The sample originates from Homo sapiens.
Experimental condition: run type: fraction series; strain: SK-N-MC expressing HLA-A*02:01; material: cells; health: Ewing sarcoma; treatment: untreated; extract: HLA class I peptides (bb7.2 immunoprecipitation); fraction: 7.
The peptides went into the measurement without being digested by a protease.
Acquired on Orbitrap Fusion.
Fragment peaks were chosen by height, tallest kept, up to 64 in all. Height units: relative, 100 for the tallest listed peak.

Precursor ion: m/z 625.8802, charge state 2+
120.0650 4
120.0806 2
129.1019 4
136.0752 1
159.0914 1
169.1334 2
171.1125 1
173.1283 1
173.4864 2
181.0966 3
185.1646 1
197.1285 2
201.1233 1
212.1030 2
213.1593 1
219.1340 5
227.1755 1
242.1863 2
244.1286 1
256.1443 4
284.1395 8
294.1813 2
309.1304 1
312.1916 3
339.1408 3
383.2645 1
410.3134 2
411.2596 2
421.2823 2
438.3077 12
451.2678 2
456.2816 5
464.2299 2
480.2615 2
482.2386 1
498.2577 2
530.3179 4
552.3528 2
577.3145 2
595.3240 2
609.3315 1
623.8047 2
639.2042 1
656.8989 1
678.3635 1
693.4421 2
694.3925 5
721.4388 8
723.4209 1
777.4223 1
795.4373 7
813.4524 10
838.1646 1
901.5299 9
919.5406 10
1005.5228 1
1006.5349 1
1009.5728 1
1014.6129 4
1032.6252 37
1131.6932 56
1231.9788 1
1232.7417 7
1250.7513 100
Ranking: {"KLPVPWPTLVT": "99%"}
Precursor error: +1.9 ppm
Explained intensity: 85%
Bond coverage: 6 of 10
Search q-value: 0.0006
From protein: Green fluorescent protein (GFP, P42212)
Position in protein: 52-62
Interpreted peaks: precursor at 1250.7513, b10 at 1131.6932, b9 at 1032.6252, b4 at 438.3077, b8 at 919.5406, y7 at 813.4524, b8-H2O at 901.5299, b6 at 721.4388, int(PW) at 284.1395, y7-H2O at 795.4373, int(PWPTLV) at 694.3925, y2 at 219.1340, y5 at 530.3179, b9-H2O at 1014.6129, y1 at 120.0650, int(PW-CO) at 256.1443, int(PTL) at 312.1916, int(PVPW) at 480.2615, int(PVP) at 294.1813, int(PV) at 197.1285, int(PWPTL) at 595.3240, b8-H2O++ at 451.2678, b4-NH3 at 421.2823, int(PVPWP) at 577.3145, a6 at 693.4421, int(PTLV) at 411.2596, a4 at 410.3134, int(PV-CO) at 169.1334, b2 at 242.1863, immonium W at 159.0914, y2-H2O at 201.1233, y9 at 1009.5728, int(LV) at 213.1593, int(LV-CO) at 185.1646, int(PWPT) at 482.2386, int(PVPWPT) at 678.3635